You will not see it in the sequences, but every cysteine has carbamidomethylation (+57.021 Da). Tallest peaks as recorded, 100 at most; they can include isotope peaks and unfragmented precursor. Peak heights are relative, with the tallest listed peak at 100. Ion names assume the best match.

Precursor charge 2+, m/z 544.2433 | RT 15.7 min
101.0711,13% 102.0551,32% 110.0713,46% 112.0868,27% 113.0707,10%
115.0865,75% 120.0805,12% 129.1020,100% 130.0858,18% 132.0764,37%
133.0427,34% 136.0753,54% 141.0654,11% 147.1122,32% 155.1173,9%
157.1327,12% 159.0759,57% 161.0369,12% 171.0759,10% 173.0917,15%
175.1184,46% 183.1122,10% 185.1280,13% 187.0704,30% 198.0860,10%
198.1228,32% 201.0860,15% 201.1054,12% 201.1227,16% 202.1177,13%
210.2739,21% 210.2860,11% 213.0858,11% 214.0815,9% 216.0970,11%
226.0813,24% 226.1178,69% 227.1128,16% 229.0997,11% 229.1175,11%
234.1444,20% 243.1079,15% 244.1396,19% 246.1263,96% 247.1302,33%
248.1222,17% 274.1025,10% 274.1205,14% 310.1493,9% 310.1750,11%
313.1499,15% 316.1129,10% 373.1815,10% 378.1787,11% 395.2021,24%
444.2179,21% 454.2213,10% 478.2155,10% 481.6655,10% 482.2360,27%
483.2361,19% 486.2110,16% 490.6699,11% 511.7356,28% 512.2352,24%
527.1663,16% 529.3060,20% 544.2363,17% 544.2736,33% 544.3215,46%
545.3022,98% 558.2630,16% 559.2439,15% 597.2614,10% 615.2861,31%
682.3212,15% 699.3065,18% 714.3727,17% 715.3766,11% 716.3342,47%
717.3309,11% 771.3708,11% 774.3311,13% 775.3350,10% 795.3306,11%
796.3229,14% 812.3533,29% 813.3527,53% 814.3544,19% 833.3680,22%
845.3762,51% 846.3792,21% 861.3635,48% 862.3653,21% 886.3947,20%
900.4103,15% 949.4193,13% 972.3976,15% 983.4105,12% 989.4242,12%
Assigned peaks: immonium Q (101.0711) | immonium E (102.0551) | immonium R-NH3 (112.0868) | immonium Y (136.0753) | y1 (175.1184) | b2-NH3 (226.0813) | b2 (243.1079) | y3-NH3 (378.1787) | y3 (395.2021) | y8-H2O²⁺ (478.2155) | y4 (558.2630) | y5 (615.2861) | y6-NH3 (699.3065) | y6 (716.3342) | y6 M+1 (717.3309) | y7 (845.3762) | y7 M+1 (846.3792)
ID: NQETGYGYR
Estimated confidence: 99%
Other candidates: none
Modifications: none; Molecular formula: C46H66N14O17; Precursor mass error: -0.9 ppm; Share of listed intensity explained: 19%; Backbone bonds with an ion: 6 of 8; Residues the ladder does not order: N1-Q2, G7-Y8

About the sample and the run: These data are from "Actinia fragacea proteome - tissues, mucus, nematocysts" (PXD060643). The material is from Actinia fragacea. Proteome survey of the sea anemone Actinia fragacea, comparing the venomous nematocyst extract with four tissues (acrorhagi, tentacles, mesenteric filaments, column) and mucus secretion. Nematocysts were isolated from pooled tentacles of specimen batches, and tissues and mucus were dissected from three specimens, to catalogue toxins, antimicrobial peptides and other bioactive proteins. Experimental condition: material: nematocysts; extract: SDT buffer protein extract, trypsin digest. Proteins were digested with trypsin. The instrument in this experiment was Q Exactive HF.